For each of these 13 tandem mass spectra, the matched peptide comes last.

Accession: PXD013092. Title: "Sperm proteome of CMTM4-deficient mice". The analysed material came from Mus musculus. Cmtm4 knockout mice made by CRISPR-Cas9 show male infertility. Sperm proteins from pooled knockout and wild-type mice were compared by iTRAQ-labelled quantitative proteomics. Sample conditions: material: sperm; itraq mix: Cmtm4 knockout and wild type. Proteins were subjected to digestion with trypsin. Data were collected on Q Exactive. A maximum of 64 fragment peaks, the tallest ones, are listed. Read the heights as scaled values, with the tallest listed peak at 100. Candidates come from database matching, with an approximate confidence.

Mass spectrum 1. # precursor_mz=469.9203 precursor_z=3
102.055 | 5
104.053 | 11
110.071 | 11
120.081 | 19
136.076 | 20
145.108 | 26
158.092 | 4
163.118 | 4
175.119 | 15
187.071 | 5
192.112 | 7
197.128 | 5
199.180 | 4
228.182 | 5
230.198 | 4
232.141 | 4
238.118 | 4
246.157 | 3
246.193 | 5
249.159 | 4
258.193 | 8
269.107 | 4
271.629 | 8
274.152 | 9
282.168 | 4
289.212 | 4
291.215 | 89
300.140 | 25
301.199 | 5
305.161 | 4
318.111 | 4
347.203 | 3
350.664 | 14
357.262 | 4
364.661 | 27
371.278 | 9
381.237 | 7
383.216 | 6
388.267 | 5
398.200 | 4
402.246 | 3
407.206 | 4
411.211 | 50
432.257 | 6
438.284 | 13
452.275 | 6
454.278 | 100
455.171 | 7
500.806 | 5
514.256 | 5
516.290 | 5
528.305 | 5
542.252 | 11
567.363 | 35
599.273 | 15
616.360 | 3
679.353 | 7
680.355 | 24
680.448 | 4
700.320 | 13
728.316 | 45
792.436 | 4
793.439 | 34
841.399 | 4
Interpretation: [iTRAQ4plex]-EHMGEILYK[iTRAQ4plex]
Estimated confidence: 0.99
Interpreted peaks:
291.215 y1
454.278 y2
567.363 y3
680.448 y4
274.152 b1
411.211 b2
542.252 b3
271.629 b3²⁺
599.273 b4
300.140 b4²⁺
728.316 b5
364.661 b5²⁺
841.399 b6
246.157 a1
383.216 a2
514.256 a3
700.320 a5
187.071 GE internal
269.107 HM internal
318.111 MGE internal
455.171 HMGE internal
102.055 imm(E)
104.053 imm(M)
110.071 imm(H)
136.076 imm(Y)
145.108 intact tag

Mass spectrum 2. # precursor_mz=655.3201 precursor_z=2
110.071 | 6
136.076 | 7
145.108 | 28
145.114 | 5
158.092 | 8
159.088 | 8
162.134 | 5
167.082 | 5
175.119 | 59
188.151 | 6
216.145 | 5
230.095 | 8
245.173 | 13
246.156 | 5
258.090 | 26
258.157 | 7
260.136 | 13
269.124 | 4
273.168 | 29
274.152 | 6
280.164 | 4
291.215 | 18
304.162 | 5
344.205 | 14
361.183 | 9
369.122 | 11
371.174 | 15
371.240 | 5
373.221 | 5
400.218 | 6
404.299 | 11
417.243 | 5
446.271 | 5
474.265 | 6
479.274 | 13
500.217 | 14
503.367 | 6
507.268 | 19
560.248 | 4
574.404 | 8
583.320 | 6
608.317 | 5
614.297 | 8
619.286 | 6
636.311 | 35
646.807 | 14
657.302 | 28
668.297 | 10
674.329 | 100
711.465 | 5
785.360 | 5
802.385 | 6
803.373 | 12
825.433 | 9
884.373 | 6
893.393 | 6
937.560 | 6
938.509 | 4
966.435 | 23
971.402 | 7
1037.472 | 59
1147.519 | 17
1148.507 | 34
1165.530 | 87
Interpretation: [iTRAQ4plex]-QAYEPC[Carbamidomethyl]LER
Estimated confidence: 0.99
Interpreted peaks:
175.119 y1
304.162 y2
417.243 y3
674.329 y5
803.373 y6
966.435 y7
1037.472 y8
273.168 b1
344.205 b2
507.268 b3
636.311 b4
893.393 b6
158.092 y1-NH3
400.218 y3-NH3
560.248 y4-NH3
657.302 y5-NH3
785.360 y6-H2O
619.286 b4-NH3
245.173 a1
479.274 a3
608.317 a4
646.807 prec-NH3²⁺
230.095 PC[Carbamidomethyl]-CO internal
258.090 PC[Carbamidomethyl] internal
371.174 PC[Carbamidomethyl]L internal
500.217 EPC[Carbamidomethyl]L internal
136.076 imm(Y)
145.108 intact tag

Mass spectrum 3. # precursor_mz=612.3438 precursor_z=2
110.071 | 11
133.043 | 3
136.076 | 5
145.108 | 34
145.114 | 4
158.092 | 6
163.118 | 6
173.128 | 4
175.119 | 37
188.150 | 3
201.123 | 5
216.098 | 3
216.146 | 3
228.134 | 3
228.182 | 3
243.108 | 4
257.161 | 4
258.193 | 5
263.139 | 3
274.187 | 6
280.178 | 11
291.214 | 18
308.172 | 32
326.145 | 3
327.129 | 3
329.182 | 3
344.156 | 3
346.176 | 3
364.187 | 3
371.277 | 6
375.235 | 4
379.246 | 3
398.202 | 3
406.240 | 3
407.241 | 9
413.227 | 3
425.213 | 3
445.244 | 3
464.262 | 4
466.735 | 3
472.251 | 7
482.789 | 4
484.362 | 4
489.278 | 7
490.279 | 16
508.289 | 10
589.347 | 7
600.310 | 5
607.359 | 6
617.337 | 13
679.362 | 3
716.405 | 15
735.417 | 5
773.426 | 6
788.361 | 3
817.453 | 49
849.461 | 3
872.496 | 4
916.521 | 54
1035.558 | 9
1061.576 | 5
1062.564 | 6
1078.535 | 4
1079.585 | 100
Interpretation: [iTRAQ4plex]-YVTVQNTVR
Estimated confidence: 0.99
Interpreted peaks:
175.119 y1
274.187 y2
375.235 y3
489.278 y4
617.337 y5
716.405 y6
817.453 y7
916.521 y8
308.172 b1
407.241 b2
508.289 b3
607.359 b4
735.417 b5
849.461 b6
158.092 y1-NH3
257.161 y2-NH3
472.251 y4-NH3
600.310 y5-NH3
490.279 b3-H2O
589.347 b4-H2O
280.178 a1
379.246 a2
173.128 VT-CO internal
201.123 VT internal
216.098 NT internal
228.134 VQ internal
243.108 QN internal
326.145 QNT-H2O internal
329.182 TVQ internal
344.156 QNT internal
136.076 imm(Y)
145.108 intact tag

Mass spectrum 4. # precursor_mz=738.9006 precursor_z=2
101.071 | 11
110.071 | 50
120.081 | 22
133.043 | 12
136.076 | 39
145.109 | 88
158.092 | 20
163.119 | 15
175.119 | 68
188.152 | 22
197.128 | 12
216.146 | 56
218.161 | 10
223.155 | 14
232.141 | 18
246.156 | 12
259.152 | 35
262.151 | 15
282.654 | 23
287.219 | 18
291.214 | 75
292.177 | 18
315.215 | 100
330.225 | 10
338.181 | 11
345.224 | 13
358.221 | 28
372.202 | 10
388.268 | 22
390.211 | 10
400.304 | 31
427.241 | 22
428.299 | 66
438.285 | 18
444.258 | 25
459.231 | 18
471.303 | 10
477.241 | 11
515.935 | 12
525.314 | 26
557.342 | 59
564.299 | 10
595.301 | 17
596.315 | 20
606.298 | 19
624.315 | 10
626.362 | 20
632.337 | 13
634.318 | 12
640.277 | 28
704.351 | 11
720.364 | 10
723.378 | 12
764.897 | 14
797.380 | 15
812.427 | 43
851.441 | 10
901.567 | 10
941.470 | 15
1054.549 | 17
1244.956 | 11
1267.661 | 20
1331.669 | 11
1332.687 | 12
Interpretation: [iTRAQ4plex]-SASSFVQTSFK[iTRAQ4plex]
Estimated confidence: 0.99
Interpreted peaks:
291.214 y1
438.285 y2
525.314 y3
626.362 y4
232.141 b1
390.211 b3
477.241 b4
624.315 b5
723.378 b6
851.441 b7
372.202 b3-H2O
459.231 b4-H2O
606.298 b5-H2O
596.315 a5
101.071 imm(Q)
120.081 imm(F)
145.109 intact tag

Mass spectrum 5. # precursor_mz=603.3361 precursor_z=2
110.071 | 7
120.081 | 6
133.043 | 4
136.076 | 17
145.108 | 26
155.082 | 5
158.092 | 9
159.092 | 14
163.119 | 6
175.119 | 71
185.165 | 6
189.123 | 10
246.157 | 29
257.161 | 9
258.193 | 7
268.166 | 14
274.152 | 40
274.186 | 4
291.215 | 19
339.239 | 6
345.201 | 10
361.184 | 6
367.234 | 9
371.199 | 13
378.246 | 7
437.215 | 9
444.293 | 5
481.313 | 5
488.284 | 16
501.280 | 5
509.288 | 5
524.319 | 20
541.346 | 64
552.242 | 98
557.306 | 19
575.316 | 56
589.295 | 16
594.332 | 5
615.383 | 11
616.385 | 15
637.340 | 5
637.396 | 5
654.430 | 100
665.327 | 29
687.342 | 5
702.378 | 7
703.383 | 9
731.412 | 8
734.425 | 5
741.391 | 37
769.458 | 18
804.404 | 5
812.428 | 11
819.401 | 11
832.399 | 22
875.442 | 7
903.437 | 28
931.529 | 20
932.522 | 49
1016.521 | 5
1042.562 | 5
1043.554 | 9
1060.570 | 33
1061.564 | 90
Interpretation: [iTRAQ4plex]-EYDIPGLVR
Estimated confidence: 0.99
Interpreted peaks:
175.119 y1
274.186 y2
444.293 y4
541.346 y5
654.430 y6
769.458 y7
932.522 y8
274.152 b1
437.215 b2
552.242 b3
665.327 b4
819.401 b6
158.092 y1-NH3
257.161 y2-NH3
524.319 y5-NH3
246.157 a1
594.332 prec-H2O²⁺
155.082 PG internal
268.166 IPG internal
367.234 PGLV internal
136.076 imm(Y)
145.108 intact tag

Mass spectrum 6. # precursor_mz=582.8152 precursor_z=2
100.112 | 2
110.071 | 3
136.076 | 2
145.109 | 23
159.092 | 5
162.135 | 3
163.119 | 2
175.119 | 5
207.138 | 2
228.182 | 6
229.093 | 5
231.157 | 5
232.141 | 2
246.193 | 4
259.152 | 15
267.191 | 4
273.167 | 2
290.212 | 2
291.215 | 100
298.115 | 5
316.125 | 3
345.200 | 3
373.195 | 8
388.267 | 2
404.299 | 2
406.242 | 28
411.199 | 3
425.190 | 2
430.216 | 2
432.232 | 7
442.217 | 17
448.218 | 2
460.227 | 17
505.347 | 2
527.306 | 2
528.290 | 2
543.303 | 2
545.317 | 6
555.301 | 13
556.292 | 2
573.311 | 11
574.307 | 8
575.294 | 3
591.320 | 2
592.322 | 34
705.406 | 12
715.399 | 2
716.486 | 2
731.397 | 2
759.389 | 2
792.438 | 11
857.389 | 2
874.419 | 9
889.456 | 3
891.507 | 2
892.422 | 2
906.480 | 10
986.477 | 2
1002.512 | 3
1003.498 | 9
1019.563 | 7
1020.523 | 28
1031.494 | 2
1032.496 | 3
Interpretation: [iTRAQ4plex]-NNSLWDK[iTRAQ4plex]
Estimated confidence: 0.99
Interpreted peaks:
291.215 y1
406.242 y2
592.322 y3
705.406 y4
792.438 y5
906.480 y6
259.152 b1
373.195 b2
460.227 b3
573.311 b4
759.389 b5
874.419 b6
575.294 y3-NH3
889.456 y6-NH3
442.217 b3-H2O
555.301 b4-H2O
857.389 b6-NH3
231.157 a1
345.200 a2
432.232 a3
545.317 a4
731.397 a5
574.307 prec-NH3²⁺
159.092 imm(W)
145.109 intact tag

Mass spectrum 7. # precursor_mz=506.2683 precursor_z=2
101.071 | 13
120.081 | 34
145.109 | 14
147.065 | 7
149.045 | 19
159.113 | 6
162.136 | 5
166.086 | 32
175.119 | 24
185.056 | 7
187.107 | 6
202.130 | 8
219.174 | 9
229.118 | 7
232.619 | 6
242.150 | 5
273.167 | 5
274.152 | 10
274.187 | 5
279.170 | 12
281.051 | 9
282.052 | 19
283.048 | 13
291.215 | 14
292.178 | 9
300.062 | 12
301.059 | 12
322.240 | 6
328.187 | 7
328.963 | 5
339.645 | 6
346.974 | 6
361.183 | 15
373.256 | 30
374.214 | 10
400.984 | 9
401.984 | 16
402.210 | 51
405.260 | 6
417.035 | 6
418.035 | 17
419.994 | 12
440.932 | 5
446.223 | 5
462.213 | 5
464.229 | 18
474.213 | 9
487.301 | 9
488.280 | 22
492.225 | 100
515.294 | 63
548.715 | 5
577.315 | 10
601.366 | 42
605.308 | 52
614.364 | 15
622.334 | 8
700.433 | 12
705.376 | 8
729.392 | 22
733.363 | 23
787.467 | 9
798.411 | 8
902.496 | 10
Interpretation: [iTRAQ4plex]-ESMIQLF
Estimated confidence: 0.98
Interpreted peaks:
166.086 y1
279.170 y2
274.152 b1
361.183 b2
492.225 b3
605.308 b4
733.363 b5
474.213 b3-H2O
464.229 a3
577.315 a4
705.376 a5
101.071 imm(Q)
120.081 imm(F)
145.109 intact tag

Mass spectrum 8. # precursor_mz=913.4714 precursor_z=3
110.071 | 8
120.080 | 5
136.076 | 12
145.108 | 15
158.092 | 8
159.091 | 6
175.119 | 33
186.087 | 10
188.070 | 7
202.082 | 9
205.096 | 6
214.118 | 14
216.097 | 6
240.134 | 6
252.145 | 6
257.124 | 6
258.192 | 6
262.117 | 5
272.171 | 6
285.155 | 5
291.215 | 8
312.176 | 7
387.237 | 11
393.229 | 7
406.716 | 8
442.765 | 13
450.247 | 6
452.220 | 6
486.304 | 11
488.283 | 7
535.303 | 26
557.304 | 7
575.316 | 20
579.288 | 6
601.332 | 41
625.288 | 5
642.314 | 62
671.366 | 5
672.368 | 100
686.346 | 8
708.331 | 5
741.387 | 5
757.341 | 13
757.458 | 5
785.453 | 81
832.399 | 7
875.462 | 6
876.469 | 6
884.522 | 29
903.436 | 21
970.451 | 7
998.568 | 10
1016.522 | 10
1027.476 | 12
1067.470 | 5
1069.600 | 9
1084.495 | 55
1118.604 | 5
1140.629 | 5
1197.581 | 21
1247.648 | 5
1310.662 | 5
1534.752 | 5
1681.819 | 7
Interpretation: [iTRAQ4plex]-LEVDAIVNAANSSLLGGGGVDGC[Carbamidomethyl]IHR
Estimated confidence: 0.99
Interpreted peaks:
175.119 y1
312.176 y2
642.314 y5
757.341 y6
970.451 y9
1027.476 y10
1084.495 y11
1197.581 y12
1310.662 y13
258.192 b1
387.237 b2
486.304 b3
601.332 b4
672.368 b5
785.453 b6
884.522 b7
998.568 b8
1069.600 b9
1140.629 b10
158.092 y1-NH3
625.288 y5-NH3
1067.470 y11-NH3
757.458 a6
186.087 NA internal
202.082 NS internal
214.118 VN internal
257.124 NAA internal
285.155 VNA internal
110.071 imm(H)
145.108 intact tag

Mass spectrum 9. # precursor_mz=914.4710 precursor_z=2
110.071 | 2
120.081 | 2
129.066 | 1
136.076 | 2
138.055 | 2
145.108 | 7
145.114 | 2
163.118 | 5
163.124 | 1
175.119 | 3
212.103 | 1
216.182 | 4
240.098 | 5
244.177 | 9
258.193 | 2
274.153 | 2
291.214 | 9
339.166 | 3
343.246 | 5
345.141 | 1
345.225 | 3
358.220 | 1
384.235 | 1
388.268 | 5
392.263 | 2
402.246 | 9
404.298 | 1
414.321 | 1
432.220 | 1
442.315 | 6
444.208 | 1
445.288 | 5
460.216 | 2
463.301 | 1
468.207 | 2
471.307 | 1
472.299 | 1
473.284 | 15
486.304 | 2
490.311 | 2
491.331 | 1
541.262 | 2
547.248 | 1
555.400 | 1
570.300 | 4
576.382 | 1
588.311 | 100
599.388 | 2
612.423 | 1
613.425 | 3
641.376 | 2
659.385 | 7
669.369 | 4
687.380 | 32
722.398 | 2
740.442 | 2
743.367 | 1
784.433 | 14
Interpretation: [iTRAQ4plex]-EGESPVSYAGMLATK[iTRAQ4plex]
Estimated confidence: 0.90
Interpreted peaks:
291.214 y1
392.263 y2
463.301 y3
576.382 y4
274.153 b1
460.216 b3
547.248 b4
743.367 b6
445.288 y3-H2O
432.220 a3
136.076 imm(Y)
145.108 intact tag

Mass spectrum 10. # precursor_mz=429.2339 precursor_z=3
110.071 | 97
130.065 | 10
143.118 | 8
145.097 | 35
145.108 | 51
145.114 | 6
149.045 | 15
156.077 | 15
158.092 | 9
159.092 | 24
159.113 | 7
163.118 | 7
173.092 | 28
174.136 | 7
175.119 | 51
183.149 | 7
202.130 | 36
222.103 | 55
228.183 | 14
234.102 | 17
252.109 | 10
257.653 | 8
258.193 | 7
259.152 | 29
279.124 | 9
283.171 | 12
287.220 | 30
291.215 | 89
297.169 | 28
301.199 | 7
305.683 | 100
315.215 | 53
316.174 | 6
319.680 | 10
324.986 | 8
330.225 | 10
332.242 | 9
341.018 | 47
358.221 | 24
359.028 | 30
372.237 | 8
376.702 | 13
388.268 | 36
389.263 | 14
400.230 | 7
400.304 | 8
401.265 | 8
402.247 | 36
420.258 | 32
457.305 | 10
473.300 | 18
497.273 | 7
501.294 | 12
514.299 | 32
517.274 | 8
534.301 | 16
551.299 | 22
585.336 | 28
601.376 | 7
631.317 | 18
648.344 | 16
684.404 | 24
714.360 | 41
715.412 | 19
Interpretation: [iTRAQ4plex]-GIWHNNEK[iTRAQ4plex]
Estimated confidence: 0.99
Interpreted peaks:
291.215 y1
420.258 y2
534.301 y3
648.344 y4
202.130 b1
315.215 b2
501.294 b3
319.680 b4²⁺
376.702 b5²⁺
402.247 y2-H2O
517.274 y3-NH3
631.317 y4-NH3
174.136 a1
287.220 a2
473.300 a3
110.071 imm(H)
159.092 imm(W)
145.108 intact tag

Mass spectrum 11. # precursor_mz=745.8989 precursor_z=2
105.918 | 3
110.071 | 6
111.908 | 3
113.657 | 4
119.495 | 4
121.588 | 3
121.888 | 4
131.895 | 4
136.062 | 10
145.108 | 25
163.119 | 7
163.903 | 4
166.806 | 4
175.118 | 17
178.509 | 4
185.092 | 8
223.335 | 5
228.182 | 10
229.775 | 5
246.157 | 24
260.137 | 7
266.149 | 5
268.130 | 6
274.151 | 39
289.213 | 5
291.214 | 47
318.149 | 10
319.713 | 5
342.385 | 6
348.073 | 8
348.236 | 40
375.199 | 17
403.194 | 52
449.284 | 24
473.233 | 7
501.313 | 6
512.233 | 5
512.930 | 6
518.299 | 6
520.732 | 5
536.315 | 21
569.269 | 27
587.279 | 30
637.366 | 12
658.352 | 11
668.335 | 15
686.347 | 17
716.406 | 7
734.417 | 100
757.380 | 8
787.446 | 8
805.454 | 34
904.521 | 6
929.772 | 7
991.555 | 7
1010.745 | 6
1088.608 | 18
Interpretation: [iTRAQ4plex]-EEPSVAPTSTGK[iTRAQ4plex]
Estimated confidence: 0.99
Interpreted peaks:
291.214 y1
348.236 y2
449.284 y3
536.315 y4
637.366 y5
734.417 y6
805.454 y7
904.521 y8
991.555 y9
1088.608 y10
274.151 b1
403.194 b2
587.279 b4
686.347 b5
757.380 b6
518.299 y4-H2O
716.406 y6-H2O
787.446 y7-H2O
569.269 b4-H2O
668.335 b5-H2O
246.157 a1
375.199 a2
658.352 a5
185.092 PS internal
145.108 intact tag

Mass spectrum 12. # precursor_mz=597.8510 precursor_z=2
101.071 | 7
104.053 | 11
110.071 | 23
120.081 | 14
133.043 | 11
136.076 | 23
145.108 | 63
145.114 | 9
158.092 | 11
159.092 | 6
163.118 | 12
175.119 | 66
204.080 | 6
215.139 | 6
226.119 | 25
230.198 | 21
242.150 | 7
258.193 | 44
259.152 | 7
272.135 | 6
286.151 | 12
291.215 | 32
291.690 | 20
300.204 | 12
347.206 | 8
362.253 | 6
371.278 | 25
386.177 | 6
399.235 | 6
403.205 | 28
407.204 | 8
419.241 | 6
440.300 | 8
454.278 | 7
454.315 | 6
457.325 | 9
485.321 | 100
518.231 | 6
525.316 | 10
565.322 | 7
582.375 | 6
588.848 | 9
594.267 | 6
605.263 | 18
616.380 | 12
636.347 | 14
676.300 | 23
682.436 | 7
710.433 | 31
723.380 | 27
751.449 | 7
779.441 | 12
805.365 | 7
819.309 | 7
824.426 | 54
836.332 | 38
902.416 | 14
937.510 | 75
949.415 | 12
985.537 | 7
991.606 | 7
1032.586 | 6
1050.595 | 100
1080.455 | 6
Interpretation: [iTRAQ4plex]-LLTSGYLQR
Estimated confidence: 0.99
Interpreted peaks:
175.119 y1
636.347 y5
723.380 y6
824.426 y7
937.510 y8
258.193 b1
371.278 b2
616.380 b5
779.441 b6
158.092 y1-NH3
286.151 y2-NH3
399.235 y3-NH3
454.315 b3-H2O
230.198 a1
751.449 a6
588.848 prec-H2O²⁺
101.071 imm(Q)
136.076 imm(Y)
145.108 intact tag

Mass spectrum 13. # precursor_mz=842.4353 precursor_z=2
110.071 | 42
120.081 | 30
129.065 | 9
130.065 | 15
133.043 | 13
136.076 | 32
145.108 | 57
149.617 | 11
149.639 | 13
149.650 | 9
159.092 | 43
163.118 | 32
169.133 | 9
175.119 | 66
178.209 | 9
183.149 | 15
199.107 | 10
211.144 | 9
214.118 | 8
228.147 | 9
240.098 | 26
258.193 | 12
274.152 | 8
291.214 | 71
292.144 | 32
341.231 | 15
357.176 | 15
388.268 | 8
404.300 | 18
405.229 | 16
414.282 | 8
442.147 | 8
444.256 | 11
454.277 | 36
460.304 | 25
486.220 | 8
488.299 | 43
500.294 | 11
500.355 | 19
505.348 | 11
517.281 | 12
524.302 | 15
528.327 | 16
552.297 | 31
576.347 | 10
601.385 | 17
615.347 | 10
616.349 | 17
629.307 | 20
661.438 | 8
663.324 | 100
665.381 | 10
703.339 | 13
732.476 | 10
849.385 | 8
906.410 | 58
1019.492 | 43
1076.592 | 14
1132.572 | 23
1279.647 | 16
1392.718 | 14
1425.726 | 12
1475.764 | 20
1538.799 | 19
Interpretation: [iTRAQ4plex]-M[Oxidation]LFLLGADGGC[Carbamidomethyl]ITR
Estimated confidence: 0.99
Interpreted peaks:
175.119 y1
663.324 y6
849.385 y8
906.410 y9
1019.492 y10
1132.572 y11
1279.647 y12
1392.718 y13
292.144 b1
405.229 b2
552.297 b3
665.381 b4
341.231 b2-CH4SO
488.299 b3-CH4SO
601.385 b4-CH4SO
524.302 a3
357.176 LGAD internal
120.081 imm(F)
133.043 imm(C(cam))
145.108 intact tag